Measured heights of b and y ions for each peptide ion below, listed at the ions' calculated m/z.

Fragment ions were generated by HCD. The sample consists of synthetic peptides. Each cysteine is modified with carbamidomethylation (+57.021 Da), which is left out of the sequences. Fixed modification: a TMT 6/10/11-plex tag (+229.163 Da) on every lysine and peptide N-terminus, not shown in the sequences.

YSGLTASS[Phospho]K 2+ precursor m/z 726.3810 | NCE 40
[376.28, 890] <y1+>
[393.23, 1000] <b1+>
[480.27, 470] <b2+>
[537.29, 720] <b3+>
[650.37, 650] <b4+>
[751.42, 790] <b5+>
[822.46, 520] <b6+>
[909.49, 160] <b7+>

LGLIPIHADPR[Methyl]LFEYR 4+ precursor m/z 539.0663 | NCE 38
[175.12, 40] <y1+>
[338.18, 140] <y2+>
[343.25, 20] <b1+>
[400.28, 80] <b2+>
[487.32, 30] <b7++>
[497.78, 1000] <y7++>
[513.36, 280] <b3+>
[522.84, 10] <b8++>
[580.36, 90] <b9++>
[614.29, 10] <y4+>
[626.44, 230] <b4+>
[659.34, 40] <y10++>
[715.88, 10] <y11++>
[723.50, 10] <b5+>
[727.38, 30] <y5+>
[764.41, 30] <y12++>
[836.58, 60] <b6+>

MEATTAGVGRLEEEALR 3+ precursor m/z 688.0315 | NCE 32
[175.12, 880] <y1+>
[288.20, 70] <y2+>
[359.24, 400] <y3+>
[361.21, 410] <b1+>
[373.69, 40] <y6++>
[488.28, 310] <y4+>
[490.25, 170] <b2+>
[508.28, 30] <y8++>
[536.79, 20] <y9++>
[561.29, 100] <b3+>
[586.33, 30] <y10++>
[602.32, 230] <b10++>
[614.84, 30] <y11++>
[617.33, 260] <y5+>
[650.35, 80] <y12++>
[658.86, 40] <b11++>
[662.34, 150] <b4+>
[700.88, 50] <y13++>
[723.38, 320] <b12++>
[746.37, 200] <y6+>
[751.40, 90] <y14++>
[763.39, 160] <b5+>
[786.92, 330] <y15++>
[787.91, 560] <b13++>
[834.42, 120] <b6+>
[851.44, 350] <y16++>
[852.43, 1000] <b14++>
[859.45, 290] <y7+>
[887.95, 870] <b15++>
[891.44, 410] <b7+>
[944.49, 650] <b16++>
[990.51, 90] <b8+>
[1047.53, 40] <b9+>

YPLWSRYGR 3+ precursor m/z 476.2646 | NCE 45
[175.12, 280] <y1+>
[232.14, 70] <y2+>
[276.16, 20] <y4++>
[319.67, 20] <y5++>
[393.23, 1000] <b1+>
[395.20, 150] <y3+>
[412.71, 30] <y6++>
[469.25, 30] <y7++>
[490.29, 150] <b2+>
[517.78, 150] <y8++>
[603.37, 140] <b3+>
[638.34, 30] <y5+>
[824.42, 30] <y6+>
[876.48, 10] <b5+>
[937.50, 10] <y7+>
[1034.55, 10] <y8+>

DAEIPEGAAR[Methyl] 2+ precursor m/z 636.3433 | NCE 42
[189.13, 800] <y1+>
[260.17, 40] <y2+>
[307.67, 10] <y6++>
[331.21, 30] <y3+>
[345.20, 480] <b1+>
[388.23, 530] <y4+>
[416.23, 220] <b2+>
[517.27, 240] <y5+>
[545.28, 1000] <b3+>
[614.33, 260] <y6+>
[658.36, 510] <b4+>
[727.41, 120] <y7+>
[755.41, 20] <b5+>
[856.45, 50] <y8+>
[884.46, 40] <b6+>
[927.49, 200] <y9+>
[941.48, 60] <b7+>
[1012.51, 30] <b8+>
[1083.55, 10] <b9+>

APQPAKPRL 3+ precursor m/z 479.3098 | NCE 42
[301.21, 1000] <b1+>
[385.26, 170] <y3+>
[398.26, 60] <b2+>
[455.81, 230] <y6++>
[519.83, 40] <y7++>
[526.34, 520] <b6++>
[568.36, 360] <y8++>
[623.37, 10] <b4+>
[694.41, 40] <b5+>
[742.51, 20] <y4+>
[813.55, 20] <y5+>
[910.60, 270] <y6+>
[1038.66, 20] <y7+>
[1135.71, 30] <y8+>